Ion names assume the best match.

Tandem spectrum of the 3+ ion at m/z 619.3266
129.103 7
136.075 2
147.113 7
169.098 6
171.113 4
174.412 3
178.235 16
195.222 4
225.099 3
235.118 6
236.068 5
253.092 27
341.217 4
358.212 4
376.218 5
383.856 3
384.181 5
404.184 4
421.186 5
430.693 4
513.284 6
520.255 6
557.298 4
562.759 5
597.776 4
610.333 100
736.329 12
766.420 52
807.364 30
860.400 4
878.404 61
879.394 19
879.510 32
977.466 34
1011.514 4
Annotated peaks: y1 +K = 147.11 | y3 +QT = 376.22 | y4 +H = 513.28 | y5 +P = 610.33 | y7 +GV = 766.42 | y8 +I = 879.51 | b2 +DH = 253.09 | b4 +PA = 421.19 | b5 +V = 520.26 | b7 +TD = 736.33 | b8 +A = 807.36 | b8++ = 404.18 | b9 +A = 878.40 | b10 +V = 977.47 | y1-H2O = 129.10 | y3-H2O = 358.21 | b9-H2O = 860.40 | b9-H2O++ = 430.69 | a2 = 225.10 | PA internal = 169.10 | AV internal = 171.11 | HP internal = 235.12 | AVIG internal = 341.22
Best match: DHPAVTDAAVIGVPHQTK (high, 99%)
Precursor error: -0.5 ppm
Matched intensity: 85%
Cleavages seen: 12 of 17
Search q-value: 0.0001
Source protein: Luciferin 4-monooxygenase (LOC113495820, A0A7E5VQG5)
Residues: 494-511
Organism: Trichoplusia ni
Observed mass: 1854.958 Da
Residues the ladder does not order: D1-H2, P3-A4, T6-D7, G12-V13, Q16-T17

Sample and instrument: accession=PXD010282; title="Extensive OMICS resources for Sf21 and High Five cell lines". Organisms in this study: Spodoptera frugiperda and Trichoplusia ni. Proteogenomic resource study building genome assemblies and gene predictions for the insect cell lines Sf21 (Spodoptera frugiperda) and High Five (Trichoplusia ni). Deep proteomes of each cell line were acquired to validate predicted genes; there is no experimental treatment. Sample conditions: strain: High Five; material: cells; extract: tryptic peptides, high pH reversed-phase prefractionated; method: MaxQuant Andromeda peak list, HCD FTMS. The enzyme used for digestion was trypsin. Fragment m/z values are singly charged equivalents where a charge could be assigned, and as recorded otherwise.